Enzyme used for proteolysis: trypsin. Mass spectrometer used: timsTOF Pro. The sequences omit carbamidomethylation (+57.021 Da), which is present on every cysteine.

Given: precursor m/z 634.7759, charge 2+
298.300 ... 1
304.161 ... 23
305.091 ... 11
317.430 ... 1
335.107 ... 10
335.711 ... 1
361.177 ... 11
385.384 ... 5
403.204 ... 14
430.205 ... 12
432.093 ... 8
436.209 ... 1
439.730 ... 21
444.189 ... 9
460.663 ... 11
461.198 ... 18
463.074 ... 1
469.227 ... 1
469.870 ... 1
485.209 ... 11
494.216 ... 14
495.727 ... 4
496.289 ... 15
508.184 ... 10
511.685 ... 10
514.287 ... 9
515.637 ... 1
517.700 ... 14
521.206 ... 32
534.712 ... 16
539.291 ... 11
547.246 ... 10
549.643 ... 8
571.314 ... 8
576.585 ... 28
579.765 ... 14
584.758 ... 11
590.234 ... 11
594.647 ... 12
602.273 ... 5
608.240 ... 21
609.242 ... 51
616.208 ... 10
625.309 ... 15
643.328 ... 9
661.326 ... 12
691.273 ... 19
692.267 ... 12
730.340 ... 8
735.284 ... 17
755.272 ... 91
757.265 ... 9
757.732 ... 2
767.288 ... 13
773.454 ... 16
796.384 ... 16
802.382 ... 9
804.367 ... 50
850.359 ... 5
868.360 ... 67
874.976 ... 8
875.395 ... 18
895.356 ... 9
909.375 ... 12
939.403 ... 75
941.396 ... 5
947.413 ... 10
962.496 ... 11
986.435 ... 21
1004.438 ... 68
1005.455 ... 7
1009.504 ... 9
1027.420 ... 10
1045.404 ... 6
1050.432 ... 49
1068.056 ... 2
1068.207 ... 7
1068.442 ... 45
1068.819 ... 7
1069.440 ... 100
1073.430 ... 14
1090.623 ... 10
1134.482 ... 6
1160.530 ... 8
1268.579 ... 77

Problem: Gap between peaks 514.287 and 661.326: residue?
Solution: A residue mass of 147.035, that of methionine (M) with oxidation, matches the observed gap of 147.039.

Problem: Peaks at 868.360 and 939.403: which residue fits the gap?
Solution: Observed difference: 71.043. Matching residue: alanine (A). Residue mass: 71.037.

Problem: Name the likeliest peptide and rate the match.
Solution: TVEALM(ox)SCGER
Confidence: 99%
Runners-up: none

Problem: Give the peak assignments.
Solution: y2+ = 304.161 | y3+ = 361.177 | y4+ = 521.206 | y5+ = 608.240 | y6+ = 755.272 | y7+ = 868.360 | y8+ = 939.403 | y9+ = 1068.442 | b5+ = 514.287 | b6+ = 661.326 | y5-H2O+ = 590.234 | y7-CH4SO+ = 804.367 | y7-H2O+ = 850.359 | y8-CH4SO+ = 875.395 | y8-H2O++ = 461.198 | y9-CH4SO+ = 1004.438 | y9-H2O+ = 1050.432 | b7-H2O+ = 730.340 | b9-H2O+ = 947.413 | SCG internal = 305.091 | LM(ox)SC internal = 508.184